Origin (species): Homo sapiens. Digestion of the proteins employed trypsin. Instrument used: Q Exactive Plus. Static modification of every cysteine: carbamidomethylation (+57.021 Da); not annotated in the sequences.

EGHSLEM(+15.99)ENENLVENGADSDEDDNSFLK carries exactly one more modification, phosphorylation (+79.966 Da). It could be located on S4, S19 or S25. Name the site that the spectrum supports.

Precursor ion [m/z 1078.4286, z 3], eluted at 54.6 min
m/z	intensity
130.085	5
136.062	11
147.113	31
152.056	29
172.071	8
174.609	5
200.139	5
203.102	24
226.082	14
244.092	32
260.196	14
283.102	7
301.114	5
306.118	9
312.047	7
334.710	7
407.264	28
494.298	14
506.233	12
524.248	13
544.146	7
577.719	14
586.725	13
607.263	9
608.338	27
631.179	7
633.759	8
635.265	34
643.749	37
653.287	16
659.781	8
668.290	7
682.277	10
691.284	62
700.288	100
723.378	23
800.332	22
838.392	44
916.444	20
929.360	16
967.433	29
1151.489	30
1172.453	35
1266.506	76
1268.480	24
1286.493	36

y5 at 608.338, y7 at 838.392 and y8 at 967.433 can be explained by S19 but not by S25. On the basis of b11 2+ at 643.749, b12 2+ at 700.288 and b11 at 1286.493, the site that fits is S19, not S4. The residue carrying it is S19: EGHSLEM(+15.99)ENENLVENGADS(+79.97)DEDDNSFLK.

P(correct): 99%
Matched peaks: 130.085: y1-NH3; 147.113: y1; 172.071: internal-NG; 226.082: internal-EN-H2O; 244.092: internal-EN; 260.196: y2; 283.102: internal-ENG-H2O; 301.114: internal-ENG; 306.118: b3-H2O; 407.264: y3; 494.298: y4; 506.233: b5-H2O; 524.248: b5; 577.719: b10-H2O 2+; 586.725: b10 2+; 608.338: y5; 633.759: y11-H3PO4 2+; 643.749: b11 2+; 653.287: b6; 691.284: b12-H2O 2+; 700.288: b12 2+; 800.332: b7; 838.392: y7; 929.360: b8; 967.433: y8; 1151.489: y10-H3PO4; 1172.453: b10; 1266.506: y11-H3PO4; 1268.480: b11-H2O; 1286.493: b11